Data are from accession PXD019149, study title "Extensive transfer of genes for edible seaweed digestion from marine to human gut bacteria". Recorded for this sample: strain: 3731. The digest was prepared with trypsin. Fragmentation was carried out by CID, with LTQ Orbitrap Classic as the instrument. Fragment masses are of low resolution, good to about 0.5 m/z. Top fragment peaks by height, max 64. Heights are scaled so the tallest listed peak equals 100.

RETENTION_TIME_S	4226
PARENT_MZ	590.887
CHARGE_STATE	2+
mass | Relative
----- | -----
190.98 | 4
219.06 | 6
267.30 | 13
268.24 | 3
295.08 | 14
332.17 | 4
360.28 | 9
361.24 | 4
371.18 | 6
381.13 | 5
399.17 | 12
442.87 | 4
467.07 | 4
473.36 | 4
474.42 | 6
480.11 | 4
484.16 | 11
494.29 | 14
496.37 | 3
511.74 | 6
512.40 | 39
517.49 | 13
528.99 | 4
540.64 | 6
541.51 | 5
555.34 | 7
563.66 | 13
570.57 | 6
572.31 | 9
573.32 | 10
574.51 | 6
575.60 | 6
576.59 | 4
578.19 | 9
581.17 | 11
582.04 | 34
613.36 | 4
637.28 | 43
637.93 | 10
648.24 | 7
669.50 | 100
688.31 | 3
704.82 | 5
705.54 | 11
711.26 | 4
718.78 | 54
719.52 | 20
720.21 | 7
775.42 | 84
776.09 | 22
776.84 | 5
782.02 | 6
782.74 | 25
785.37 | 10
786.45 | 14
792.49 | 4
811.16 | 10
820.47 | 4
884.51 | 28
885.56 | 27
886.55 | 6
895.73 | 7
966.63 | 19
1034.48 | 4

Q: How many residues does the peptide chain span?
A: The peptide has 12 residues.

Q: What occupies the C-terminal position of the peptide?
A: Lysine (K).

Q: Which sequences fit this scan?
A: LTALLPAALGIK - 99%

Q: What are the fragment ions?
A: 572.31 = y(6), 669.50 = y(7) +P, 782.74 = y(8) +L, 895.73 = y(9) +L, 966.63 = y(10) +A, 399.17 = b(4), 512.40 = b(5) +L, 555.34 = y(6)-NH3, 494.29 = b(5)-H2O, 371.18 = a(4), 582.04 = prec-H2O^2

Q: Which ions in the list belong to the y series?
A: y6, y7, y8, y9 and y10.

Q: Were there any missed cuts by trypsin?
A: No missed cleavages.

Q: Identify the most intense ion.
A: The annotation at m/z 669.50 is y(7), which stands for the last 7 residues (PAALGIK), charge 1+.